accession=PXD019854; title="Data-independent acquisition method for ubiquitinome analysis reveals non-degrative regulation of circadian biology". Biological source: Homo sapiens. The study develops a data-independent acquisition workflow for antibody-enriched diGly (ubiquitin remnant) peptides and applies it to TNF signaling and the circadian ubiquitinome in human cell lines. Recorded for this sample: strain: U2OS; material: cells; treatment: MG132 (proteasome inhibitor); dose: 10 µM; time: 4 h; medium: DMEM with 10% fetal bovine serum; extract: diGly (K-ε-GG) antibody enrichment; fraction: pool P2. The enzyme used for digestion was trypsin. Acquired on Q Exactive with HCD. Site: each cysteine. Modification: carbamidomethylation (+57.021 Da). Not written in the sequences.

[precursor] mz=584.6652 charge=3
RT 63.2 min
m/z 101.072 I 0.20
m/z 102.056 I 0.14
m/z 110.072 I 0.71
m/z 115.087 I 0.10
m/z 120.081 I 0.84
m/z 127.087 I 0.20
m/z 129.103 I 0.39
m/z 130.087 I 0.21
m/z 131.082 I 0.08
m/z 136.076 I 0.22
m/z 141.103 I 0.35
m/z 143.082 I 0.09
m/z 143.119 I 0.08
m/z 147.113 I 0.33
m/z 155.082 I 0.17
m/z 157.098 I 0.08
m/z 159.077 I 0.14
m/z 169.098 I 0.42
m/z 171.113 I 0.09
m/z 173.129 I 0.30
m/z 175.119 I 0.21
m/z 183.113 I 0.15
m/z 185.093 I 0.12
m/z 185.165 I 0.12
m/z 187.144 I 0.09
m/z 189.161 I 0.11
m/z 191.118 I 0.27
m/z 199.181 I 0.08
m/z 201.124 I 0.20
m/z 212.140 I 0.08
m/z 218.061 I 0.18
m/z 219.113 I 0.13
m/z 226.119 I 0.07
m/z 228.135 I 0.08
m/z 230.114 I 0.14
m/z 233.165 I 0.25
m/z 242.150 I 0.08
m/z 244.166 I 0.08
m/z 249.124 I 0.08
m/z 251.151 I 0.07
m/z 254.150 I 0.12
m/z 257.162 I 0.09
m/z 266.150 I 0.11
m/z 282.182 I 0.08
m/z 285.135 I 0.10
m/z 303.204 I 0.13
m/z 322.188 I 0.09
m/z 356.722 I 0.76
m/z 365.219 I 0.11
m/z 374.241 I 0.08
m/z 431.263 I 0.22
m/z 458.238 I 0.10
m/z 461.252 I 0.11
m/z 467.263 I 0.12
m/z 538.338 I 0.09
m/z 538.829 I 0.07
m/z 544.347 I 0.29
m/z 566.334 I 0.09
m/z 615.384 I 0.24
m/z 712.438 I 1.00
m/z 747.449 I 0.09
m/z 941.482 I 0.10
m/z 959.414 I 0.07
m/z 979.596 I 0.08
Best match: AFK(gg)QSPPAVPALGAGVK
Reliability: 99%
Molecular formula: C80H130N22O22 | Calculated monoisotopic mass: 1750.9730 Da | Precursor error: +0.4 ppm | Protein match: Tumor protein p73 (TP73, O15350) | Location: 329-345 | Taxon: Homo sapiens | Precursor neutral mass: 1750.974 Da | Residues the ladder does not order: A1-F2, Q4-S5, P7-A8, G15-V16
Assigned peaks: y8 712.438, immonium F 120.081, y8++ 356.722, PA internal 169.098, y1-H2O 129.103, PA-CO internal 141.103, y1 147.113, y6 544.347, a2 191.118, y7 615.384, y5 431.263, y1-NH3 130.087, immonium Q 101.072, b2 219.113, y3 303.204, SP internal 185.093, PALGAG internal 467.263, PPA internal 266.150, b3 461.252, PPAV internal 365.219, K(gg)QS internal 458.238, b8 941.482, AV internal 171.113, ALG internal 242.150, AGV internal 228.135, PAL internal 282.182, AV-CO internal 143.119, y11 979.596, GV internal 157.098, y4 374.241, y12++ 538.829